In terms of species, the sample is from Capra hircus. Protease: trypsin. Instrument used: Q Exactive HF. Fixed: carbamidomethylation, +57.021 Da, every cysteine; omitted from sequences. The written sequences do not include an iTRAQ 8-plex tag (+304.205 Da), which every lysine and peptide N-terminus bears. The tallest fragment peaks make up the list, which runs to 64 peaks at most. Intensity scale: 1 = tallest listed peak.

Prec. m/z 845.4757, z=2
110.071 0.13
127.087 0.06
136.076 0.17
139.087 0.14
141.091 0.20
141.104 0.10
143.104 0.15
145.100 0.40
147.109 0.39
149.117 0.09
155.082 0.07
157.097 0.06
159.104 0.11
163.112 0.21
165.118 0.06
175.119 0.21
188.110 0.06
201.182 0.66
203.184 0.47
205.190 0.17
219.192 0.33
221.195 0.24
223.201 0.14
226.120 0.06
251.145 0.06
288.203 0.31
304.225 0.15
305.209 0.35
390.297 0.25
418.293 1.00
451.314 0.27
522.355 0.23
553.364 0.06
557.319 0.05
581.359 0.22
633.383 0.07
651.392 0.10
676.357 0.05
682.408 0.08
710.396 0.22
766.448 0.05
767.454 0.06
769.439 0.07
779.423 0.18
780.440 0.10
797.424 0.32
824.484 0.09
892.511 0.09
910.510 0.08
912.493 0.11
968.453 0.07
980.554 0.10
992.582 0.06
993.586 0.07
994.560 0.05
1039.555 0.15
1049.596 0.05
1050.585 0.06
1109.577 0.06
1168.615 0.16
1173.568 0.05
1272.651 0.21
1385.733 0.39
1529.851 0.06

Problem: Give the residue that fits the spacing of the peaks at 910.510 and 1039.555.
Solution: For a gap of 129.045, the match is glutamate (E), with residue mass 129.043.

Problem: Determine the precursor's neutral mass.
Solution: 1688.937 Da, which is the difference m/z − 1.00728 multiplied by 2.

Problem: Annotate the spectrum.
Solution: y1+ 451.314, y2+ 522.355, y3+ 651.392, y4+ 780.440, y6+ 980.554, y7+ 1109.577, y8+ 1272.651, b1+ 418.293, b2+ 581.359, b3+ 710.396, b4+ 797.424, b5+ 910.510, b6+ 1039.555, y3-H2O+ 633.383, b4-H2O+ 779.423, b5-H2O+ 892.511, a1+ 390.297, a2+ 553.364, a3+ 682.408, a4+ 769.439, imm. Y 136.076, tag ion 305.209

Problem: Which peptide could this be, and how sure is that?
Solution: IYESIEEAK
Confidence: firm

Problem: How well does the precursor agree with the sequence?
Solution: The m/z should be 845.4796 in theory, so the error is -4.6 ppm.

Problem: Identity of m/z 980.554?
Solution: Ion: y6+. m/z: 980.554. Corresponds to the last 6 residues (SIEEAK), charge 1+.

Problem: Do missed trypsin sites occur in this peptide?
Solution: There are none.